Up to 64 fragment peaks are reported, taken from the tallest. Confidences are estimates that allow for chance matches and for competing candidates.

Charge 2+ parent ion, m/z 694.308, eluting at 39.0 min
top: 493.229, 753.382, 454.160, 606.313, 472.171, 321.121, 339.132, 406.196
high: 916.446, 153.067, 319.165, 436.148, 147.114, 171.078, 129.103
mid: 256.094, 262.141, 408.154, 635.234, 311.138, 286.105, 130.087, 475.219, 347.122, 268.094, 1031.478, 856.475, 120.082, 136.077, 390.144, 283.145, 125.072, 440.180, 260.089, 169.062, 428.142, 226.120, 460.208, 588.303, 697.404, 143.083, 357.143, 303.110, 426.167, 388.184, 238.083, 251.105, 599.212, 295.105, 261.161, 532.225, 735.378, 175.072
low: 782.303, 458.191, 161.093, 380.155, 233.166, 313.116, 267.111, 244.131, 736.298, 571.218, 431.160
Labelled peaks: 147.114 (y1), 262.141 (y2), 319.165 (y3), 406.196 (y4), 493.229 (y5), 606.313 (y6), 753.382 (y7), 916.446 (y8), 1031.478 (y9), 169.062 (b2), 256.094 (b3), 357.143 (b4), 472.171 (b5), 635.234 (b6), 782.303 (b7), 129.103 (y1-H2O), 130.087 (y1-NH3), 244.131 (y2-H2O), 388.184 (y4-H2O), 475.219 (y5-H2O), 588.303 (y6-H2O), 735.378 (y7-H2O), 238.083 (b3-H2O), 339.132 (b4-H2O), 454.160 (b5-H2O), 175.072 (internal SS), 233.166 (internal FL-CO), 260.089 (internal SGD), 261.161 (internal FL), 283.145 (internal YF-CO), 311.138 (internal YF), 347.122 (internal SSGD), 426.167 (internal DYF), 120.082 (immonium F), 136.077 (immonium Y)
Proposed peptide: (pyro)-QGSTDYFLSSGDK (99%)
Modifications: cyclisation to pyroglutamate on the N-terminus
Formula: C60H86N14O24
Theoretical neutral mass: 1386.5939 Da
Explained intensity: 73%
Protein match: Phytanoyl-CoA dioxygenase domain-containing protein 1 (PHYHD1, Q5SRE7)
Position in protein: 64-76
Taxon: Homo sapiens
Precursor neutral mass: 1386.601 Da

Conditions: In terms of species, the sample is from Homo sapiens. Spectra were acquired by HCD fragmentation.